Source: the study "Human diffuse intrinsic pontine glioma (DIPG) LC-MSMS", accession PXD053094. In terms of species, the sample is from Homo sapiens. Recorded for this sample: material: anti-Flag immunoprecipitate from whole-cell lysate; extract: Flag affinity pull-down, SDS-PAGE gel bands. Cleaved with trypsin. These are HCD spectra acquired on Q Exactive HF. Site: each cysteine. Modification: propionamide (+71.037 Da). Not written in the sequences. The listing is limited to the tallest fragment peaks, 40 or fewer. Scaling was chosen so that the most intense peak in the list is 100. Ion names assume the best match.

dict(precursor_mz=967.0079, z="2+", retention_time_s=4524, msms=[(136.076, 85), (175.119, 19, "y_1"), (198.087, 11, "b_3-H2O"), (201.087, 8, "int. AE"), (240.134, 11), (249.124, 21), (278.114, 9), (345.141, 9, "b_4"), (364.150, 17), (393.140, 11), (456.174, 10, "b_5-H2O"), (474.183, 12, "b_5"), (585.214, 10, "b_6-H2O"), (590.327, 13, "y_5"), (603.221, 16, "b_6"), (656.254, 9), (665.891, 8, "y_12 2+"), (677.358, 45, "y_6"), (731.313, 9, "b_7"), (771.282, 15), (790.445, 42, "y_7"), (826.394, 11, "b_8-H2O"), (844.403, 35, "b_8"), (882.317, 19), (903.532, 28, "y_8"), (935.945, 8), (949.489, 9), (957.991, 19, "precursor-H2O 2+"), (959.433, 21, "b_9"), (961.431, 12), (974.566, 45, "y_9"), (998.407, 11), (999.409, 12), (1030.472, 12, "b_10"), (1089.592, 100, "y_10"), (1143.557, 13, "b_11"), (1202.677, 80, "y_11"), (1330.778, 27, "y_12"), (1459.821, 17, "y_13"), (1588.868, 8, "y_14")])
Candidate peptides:
1. GSAEEEKIDALLSSSQIR | high, 90%
Molecular formula: C80H137N23O32
Calculated mass: 1931.9800 Da
Precursor mass error: +11.0 ppm
Cleavages seen: 11 of 17
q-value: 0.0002
Source protein: Spermatogenesis-defective protein 39 homolog (VIPAS39, Q9H9C1)
Taxon: Homo sapiens
Precursor neutral mass: 1932.001 Da